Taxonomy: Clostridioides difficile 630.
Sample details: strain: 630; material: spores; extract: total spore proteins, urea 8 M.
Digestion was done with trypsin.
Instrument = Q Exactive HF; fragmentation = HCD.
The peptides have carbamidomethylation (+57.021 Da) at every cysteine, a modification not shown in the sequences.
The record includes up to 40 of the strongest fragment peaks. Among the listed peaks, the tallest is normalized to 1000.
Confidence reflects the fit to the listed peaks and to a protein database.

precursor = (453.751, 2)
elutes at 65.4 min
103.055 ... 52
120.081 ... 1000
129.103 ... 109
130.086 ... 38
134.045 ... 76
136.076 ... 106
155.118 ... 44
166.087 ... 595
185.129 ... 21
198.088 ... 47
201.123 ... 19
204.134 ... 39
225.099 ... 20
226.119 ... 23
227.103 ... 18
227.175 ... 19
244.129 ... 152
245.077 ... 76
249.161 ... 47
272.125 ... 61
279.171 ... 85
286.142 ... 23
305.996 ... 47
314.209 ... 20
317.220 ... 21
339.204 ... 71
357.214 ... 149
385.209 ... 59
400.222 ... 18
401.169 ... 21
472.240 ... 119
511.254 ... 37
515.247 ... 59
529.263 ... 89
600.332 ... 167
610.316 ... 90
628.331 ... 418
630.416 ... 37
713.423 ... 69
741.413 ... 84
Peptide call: KDIDGVIF
Assignment confidence: 99%
Mods: none
Monoisotopic mass: 905.4858 Da
Share of listed intensity explained: 78%
Bond coverage: 6 of 7
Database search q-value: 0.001
Protein match: (R)-2-hydroxyisocaproyl-CoA dehydratase beta subunit (hadC, Q5U923)
Precursor neutral mass: 905.487 Da
Peptide ends: one end was not made by the enzyme
Order not shown by the fragments: K1-D2
Explained peaks:
103.055 ... 52 unknown
120.081 ... 1000 immonium F
129.103 ... 109 unknown
130.086 ... 38 unknown
134.045 ... 76 unknown
136.076 ... 106 unknown
155.118 ... 44 unknown
166.087 ... 595 y1
185.129 ... 21 unknown
198.088 ... 47 unknown
201.123 ... 19 unknown
204.134 ... 39 unknown
225.099 ... 20 unknown
226.119 ... 23 b2-H2O
227.103 ... 18 b2-NH3
227.175 ... 19 unknown
244.129 ... 152 b2
245.077 ... 76 unknown
249.161 ... 47 unknown
272.125 ... 61 int DGV
279.171 ... 85 y2
286.142 ... 23 int IDG
305.996 ... 47 unknown
314.209 ... 20 unknown
317.220 ... 21 unknown
339.204 ... 71 b3-H2O
357.214 ... 149 b3
385.209 ... 59 int IDGV
400.222 ... 18 unknown
401.169 ... 21 int DIDG
472.240 ... 119 b4
511.254 ... 37 b5-H2O
515.247 ... 59 unknown
529.263 ... 89 b5
600.332 ... 167 a6
610.316 ... 90 b6-H2O
628.331 ... 418 b6
630.416 ... 37 unknown
713.423 ... 69 a7
741.413 ... 84 b7